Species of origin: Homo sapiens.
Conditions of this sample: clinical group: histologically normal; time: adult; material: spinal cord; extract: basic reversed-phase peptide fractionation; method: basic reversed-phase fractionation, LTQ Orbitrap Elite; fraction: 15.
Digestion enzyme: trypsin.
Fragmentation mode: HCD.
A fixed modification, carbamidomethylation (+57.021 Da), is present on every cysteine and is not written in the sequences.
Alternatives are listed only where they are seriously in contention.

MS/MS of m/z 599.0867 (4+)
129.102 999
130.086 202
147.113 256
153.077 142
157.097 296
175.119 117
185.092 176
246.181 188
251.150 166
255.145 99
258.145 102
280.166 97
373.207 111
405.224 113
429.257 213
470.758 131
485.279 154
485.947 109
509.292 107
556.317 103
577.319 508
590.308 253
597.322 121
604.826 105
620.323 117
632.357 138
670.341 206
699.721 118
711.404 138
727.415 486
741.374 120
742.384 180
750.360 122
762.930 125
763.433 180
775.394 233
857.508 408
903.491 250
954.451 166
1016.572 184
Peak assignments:
129.102: y1-H2O
130.086: y1-NH3
147.113: y1
157.097: a2
185.092: b2
246.181: y2
280.166: b3-H2O
429.257: y7^2
470.758: b9^2
485.279: y12^3
597.322: internal PEKEI
632.357: y5
670.341: b6
711.404: internal PKKEEV
727.415: y12^2
741.374: b7
762.930: y13^2
763.433: y13^2 isotope
857.508: y7
Proposed sequence: SPLKEDAKAPEKEIPKKEEVK
P(correct): 90%
Close rivals: -
Modified residues: none
Formula: C106H181N27O35
Precursor error: -1.5 ppm
Bonds covered: 9 of 20
Residues whose order the peaks leave open: S1-P2, L3-D6, P10-I14, P15-K16, K17-E19